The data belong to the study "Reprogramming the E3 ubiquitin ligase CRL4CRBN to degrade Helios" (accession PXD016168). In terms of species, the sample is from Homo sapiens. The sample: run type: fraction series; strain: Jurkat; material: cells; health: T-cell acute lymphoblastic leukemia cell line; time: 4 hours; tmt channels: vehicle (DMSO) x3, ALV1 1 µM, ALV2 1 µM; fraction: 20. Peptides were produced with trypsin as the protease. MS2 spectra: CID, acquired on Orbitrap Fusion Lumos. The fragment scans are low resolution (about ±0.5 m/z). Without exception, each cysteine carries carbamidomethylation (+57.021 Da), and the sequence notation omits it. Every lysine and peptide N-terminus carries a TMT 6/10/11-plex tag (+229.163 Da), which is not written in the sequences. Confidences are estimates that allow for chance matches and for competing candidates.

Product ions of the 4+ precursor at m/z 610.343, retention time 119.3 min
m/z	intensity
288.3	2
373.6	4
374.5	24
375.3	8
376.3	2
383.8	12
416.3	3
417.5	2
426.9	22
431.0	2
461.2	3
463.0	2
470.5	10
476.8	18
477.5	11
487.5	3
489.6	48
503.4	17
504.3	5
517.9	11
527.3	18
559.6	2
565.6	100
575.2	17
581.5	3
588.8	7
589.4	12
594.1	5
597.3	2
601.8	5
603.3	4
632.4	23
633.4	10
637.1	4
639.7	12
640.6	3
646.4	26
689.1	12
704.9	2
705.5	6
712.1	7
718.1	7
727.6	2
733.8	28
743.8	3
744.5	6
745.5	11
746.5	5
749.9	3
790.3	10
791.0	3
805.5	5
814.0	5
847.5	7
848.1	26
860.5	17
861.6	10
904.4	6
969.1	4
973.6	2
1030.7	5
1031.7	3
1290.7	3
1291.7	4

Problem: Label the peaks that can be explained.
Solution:
288.3: y2
470.5: b8 3+
476.8: b4 2+
487.5: y8 2+
489.6: b9 3+
503.4: y4
504.3: y4 isotope
527.3: b10 3+
559.6: a1
565.6: b11 3+
575.2: b6 2+
581.5: y10 2+
632.4: y5
633.4: y5 isotope
639.7: b7 2+
689.1: b14 3+
733.8: b9 2+
745.5: y6
746.5: y6 isotope
790.3: b10 2+
847.5: b11 2+
860.5: y7
861.6: y7 isotope
973.6: y8
1030.7: y9
1290.7: y11

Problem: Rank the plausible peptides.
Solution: KVEHPVEMGLDLEQSLR
ID confidence: 99%

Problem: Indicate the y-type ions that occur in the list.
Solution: y2, y4, y5, y6, y7, y8, y9, y10 and y11.